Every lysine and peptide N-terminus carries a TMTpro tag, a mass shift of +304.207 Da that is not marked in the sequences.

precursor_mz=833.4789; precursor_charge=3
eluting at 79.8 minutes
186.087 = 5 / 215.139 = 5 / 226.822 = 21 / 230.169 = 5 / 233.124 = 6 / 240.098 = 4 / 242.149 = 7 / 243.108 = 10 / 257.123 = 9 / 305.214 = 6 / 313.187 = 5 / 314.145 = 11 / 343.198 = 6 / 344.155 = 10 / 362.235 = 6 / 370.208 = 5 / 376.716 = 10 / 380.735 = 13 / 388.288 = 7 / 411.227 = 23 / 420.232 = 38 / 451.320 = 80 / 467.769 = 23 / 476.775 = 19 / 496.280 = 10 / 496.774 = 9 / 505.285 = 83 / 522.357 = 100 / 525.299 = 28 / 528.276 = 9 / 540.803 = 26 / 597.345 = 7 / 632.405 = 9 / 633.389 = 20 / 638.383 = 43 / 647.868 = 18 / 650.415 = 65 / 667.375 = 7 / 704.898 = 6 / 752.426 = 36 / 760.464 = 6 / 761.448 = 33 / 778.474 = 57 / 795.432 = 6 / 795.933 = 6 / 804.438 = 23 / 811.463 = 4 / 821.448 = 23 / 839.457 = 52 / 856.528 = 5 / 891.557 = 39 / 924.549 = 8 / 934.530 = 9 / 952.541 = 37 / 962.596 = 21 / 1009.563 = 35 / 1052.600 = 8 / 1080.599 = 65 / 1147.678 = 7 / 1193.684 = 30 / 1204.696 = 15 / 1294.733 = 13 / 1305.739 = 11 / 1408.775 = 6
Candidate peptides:
1. GYINSLGALTGGQALQQAK (confidence 99%)
Chemical formula: C98[13C]14H186N26[15N]4O33; Cleavages seen: 18 of 18; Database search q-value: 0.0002; Residues whose order the peaks leave open: none
Explained peaks: 451.320: y1 | 522.357: y2 | 650.415: y3 | 778.474: y4 | 891.557: y5 | 962.596: y6 | 1147.678: y8 | 1204.696: y9 | 1305.739: y10 | 362.235: b1 | 525.299: b2 | 638.383: b3 | 752.426: b4 | 839.457: b5 | 952.541: b6 | 1009.563: b7 | 1080.599: b8 | 1193.684: b9 | 1294.733: b10 | 1408.775: b12 | 632.405: y3-H2O | 633.389: y3-NH3 | 760.464: y4-H2O | 761.448: y4-NH3 | 821.448: b5-H2O | 934.530: b6-H2O | 811.463: a5 | 924.549: a6 | 1052.600: a8 | 186.087: int GQ | 215.139: int LT | 242.149: int LQ | 243.108: int GGQ | 257.123: int QQ | 313.187: int QAL | 314.145: int GGQA | 343.198: int GALT | 344.155: int TGGQ | 370.208: int LQQ | 305.214: whole tag

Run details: Proteins were cut into peptides with trypsin. For these measurements the instrument was Orbitrap Fusion Lumos.